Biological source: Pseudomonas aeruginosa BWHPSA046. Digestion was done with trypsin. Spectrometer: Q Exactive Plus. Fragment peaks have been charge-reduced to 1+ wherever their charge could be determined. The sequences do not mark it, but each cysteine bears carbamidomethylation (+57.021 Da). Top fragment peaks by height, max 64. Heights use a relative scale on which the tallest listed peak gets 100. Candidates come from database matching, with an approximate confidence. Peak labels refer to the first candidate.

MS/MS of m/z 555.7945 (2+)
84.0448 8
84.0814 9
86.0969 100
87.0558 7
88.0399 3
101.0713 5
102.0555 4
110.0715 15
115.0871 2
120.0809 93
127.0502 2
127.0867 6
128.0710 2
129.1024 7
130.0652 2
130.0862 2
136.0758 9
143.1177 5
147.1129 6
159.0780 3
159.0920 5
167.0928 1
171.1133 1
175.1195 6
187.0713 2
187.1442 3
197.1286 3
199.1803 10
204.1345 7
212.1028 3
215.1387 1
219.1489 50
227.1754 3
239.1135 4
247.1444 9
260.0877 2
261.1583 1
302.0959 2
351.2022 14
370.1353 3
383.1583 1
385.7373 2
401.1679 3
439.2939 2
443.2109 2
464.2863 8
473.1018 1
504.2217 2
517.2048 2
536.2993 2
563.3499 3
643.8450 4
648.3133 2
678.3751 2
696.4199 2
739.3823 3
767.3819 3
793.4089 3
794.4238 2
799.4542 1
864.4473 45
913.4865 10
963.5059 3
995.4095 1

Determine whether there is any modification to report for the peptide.
Modifications to report: none.

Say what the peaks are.
147.11,y1 +K
204.13,y2 +G
351.20,y3 +F
464.29,y4 +L
563.35,y5 +V
678.38,y6 +D
793.41,y7 +D
864.45,y8 +A
963.51,y9 +V
247.14,b2 +FV
129.10,y1-H2O
130.09,y1-NH3
219.15,a2
143.12,VA-CO internal
159.08,AD-CO internal
171.11,VA internal
187.07,AD internal
261.16,LF internal
302.10,ADD internal
401.17,VADD internal
443.21,DDVL internal
84.08,immonium K-NH3
86.10,immonium L/I
88.04,immonium D
120.08,immonium F

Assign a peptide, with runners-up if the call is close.
FVADDVLFGK (prob. 0.99)

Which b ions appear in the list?
b2.

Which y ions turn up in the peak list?
y1, y2, y3, y4, y5, y6, y7, y8 and y9.

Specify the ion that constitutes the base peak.
The signal at m/z 86.0969 is annotated immonium L/I: the immonium ion of leucine or isoleucine.

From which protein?
Restriction endonuclease subunit S (PA2734, Q9I0A8), residues 261 to 270.